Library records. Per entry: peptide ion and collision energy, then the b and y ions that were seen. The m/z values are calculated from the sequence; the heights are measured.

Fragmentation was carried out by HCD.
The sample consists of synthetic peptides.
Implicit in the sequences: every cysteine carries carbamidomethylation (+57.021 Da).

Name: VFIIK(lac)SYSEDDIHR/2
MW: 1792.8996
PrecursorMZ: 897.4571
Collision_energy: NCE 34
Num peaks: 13
175.119 63 y_1
247.144 100 b_2
312.178 9 y_2
360.228 28 b_3
425.262 35 y_3
462.265 3 b_7²⁺
540.289 19 y_4
655.316 10 y_5
784.358 5 y_6
871.390 16 y_7
1034.454 15 y_8
1121.486 23 y_9
1321.602 11 y_10

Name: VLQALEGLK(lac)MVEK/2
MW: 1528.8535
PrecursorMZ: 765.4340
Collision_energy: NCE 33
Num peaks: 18
147.113 18 y_1
213.160 31 b_2
276.155 20 y_2
341.218 50 b_3
375.224 22 y_3
412.255 36 b_4
506.264 41 y_4
525.340 5 b_5
654.382 4 b_6
706.380 42 y_5
711.404 31 b_7
819.464 14 y_6
824.488 4 b_8
876.486 100 y_7
1005.529 97 y_8
1118.613 80 y_9
1189.650 81 y_10
1317.708 21 y_11

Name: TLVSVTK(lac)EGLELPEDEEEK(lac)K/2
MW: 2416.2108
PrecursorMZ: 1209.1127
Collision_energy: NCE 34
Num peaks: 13
147.113 4 y_1
215.139 55 b_2
314.207 9 b_3
347.229 29 y_2
401.239 12 b_4
476.271 10 y_3
605.314 9 y_4
734.357 23 y_5
849.384 14 y_6
1075.479 100 y_8
1188.563 29 y_9
1317.606 12 y_10
1487.711 13 y_12

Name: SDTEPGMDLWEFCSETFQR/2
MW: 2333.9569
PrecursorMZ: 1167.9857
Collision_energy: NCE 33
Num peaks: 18
175.119 39 y_1
203.066 23 b_2
303.178 9 y_2
304.114 17 b_3
450.246 10 y_3
551.294 25 y_4
680.336 10 y_5
718.271 8 b_7
767.368 31 y_6
927.399 63 y_7
951.911 45 y_15²⁺
1074.467 89 y_8
1203.510 100 y_9
1389.589 94 y_10
1502.673 41 y_11
1617.700 40 y_12
1805.762 11 y_14
1902.815 25 y_15

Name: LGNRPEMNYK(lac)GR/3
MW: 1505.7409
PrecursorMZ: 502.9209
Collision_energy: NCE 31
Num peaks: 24
171.113 7 b_2
175.119 13 y_1
216.632 4 y_3²⁺
221.132 1 b_4²⁺
232.140 16 y_2
285.156 2 b_3
298.164 6 y_4²⁺
334.180 4 b_6²⁺
355.185 1 y_5²⁺
399.700 1 b_7²⁺
432.257 21 y_3
441.257 3 b_4
538.253 2 b_9²⁺
595.320 20 y_4
611.803 4 y_9²⁺
667.352 13 b_6
668.825 26 y_10²⁺
697.336 100 y_11²⁺
709.363 24 y_5
798.393 5 b_7
840.403 6 y_6
912.436 3 b_8
1066.499 4 y_8
1075.499 1 b_9

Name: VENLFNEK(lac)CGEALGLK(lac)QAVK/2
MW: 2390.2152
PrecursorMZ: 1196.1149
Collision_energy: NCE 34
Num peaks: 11
147.113 34 y_1
229.118 59 b_2
317.218 36 y_3
343.161 100 b_3
445.277 35 y_4
456.245 22 b_4
645.393 67 y_5
815.499 68 y_7
928.583 33 y_8
999.620 36 y_9
1185.684 33 y_11

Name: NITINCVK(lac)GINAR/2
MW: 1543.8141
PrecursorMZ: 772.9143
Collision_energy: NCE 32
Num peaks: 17
175.119 100 y_1
228.134 60 b_2
246.156 10 y_2
329.182 45 b_3
360.199 35 y_3
442.266 5 b_4
473.283 10 y_4
530.305 52 y_5
608.827 2 y_10²⁺
715.893 1 y_12²⁺
730.421 94 y_6
829.489 38 y_7
1072.546 6 b_9
1103.563 3 y_9
1185.630 2 b_10
1216.647 7 y_10
1299.673 2 b_11

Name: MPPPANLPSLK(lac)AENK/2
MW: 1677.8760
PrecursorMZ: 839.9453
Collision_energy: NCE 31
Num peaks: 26
147.113 22 y_1
229.101 45 b_2
261.156 22 y_2
326.153 58 b_3
390.198 8 y_3
461.235 9 y_4
479.764 3 y_8²⁺
494.243 2 b_5
608.286 5 b_6
661.352 3 y_5
677.372 7 y_12²⁺
721.370 7 b_7
725.899 100 y_13²⁺
774.425 59 y_14²⁺
774.436 59 y_6
958.520 56 y_8
1018.539 19 b_10
1071.604 7 y_9
1185.647 8 y_10
1218.655 3 b_11
1256.684 9 y_11
1289.692 5 b_12
1353.737 31 y_12
1418.735 1 b_13
1450.790 67 y_13
1547.843 3 y_14

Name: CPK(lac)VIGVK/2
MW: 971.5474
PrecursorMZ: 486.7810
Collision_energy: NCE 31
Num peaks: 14
147.113 92 y_1
246.181 22 y_2
303.203 67 y_3
335.683 1 b_5²⁺
364.194 1 b_6²⁺
406.766 100 y_7²⁺
413.728 2 b_7²⁺
416.287 43 y_4
515.355 32 y_5
557.275 1 b_4
670.359 3 b_5
715.471 37 y_6
727.381 6 b_6
812.524 35 y_7